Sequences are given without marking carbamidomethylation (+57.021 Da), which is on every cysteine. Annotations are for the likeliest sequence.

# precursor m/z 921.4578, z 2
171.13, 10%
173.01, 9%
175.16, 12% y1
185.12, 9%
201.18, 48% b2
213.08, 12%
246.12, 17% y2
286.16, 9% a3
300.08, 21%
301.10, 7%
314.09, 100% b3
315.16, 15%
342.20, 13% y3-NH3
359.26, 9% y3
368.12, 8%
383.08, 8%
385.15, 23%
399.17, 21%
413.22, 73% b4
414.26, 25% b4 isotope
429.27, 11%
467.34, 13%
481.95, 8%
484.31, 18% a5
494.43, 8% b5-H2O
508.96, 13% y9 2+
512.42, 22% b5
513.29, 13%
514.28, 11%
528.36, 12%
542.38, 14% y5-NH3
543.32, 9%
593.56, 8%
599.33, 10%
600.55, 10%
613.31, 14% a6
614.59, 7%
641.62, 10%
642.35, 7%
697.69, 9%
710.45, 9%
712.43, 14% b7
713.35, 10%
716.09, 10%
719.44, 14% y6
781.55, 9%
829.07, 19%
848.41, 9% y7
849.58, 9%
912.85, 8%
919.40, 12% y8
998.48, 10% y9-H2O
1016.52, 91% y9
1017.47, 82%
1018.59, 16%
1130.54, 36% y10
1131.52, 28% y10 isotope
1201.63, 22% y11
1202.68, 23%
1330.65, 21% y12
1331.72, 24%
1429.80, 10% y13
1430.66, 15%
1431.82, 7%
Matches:
1. AEIVVEANPAECEALAR (0.99)
Chemical formula: C77H128N22O28S; Mass error: +1.2 ppm; Cleavages seen: 13 of 16; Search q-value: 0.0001; Stretches of unproven order: A1-E2, C12-A14

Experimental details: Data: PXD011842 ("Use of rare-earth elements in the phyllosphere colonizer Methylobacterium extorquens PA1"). Source organism: Methylorubrum extorquens PA1. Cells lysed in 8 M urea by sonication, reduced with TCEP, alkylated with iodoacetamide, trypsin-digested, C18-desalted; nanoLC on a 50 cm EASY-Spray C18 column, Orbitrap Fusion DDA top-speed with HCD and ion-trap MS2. Sample conditions: strain: PA1; material: bacterial cells; setting: in planta (Arabidopsis thaliana phyllosphere). Proteolysis was carried out with trypsin. Instrument: Orbitrap Fusion (fragmentation by HCD). Expect fragment mass errors of up to 0.5 m/z.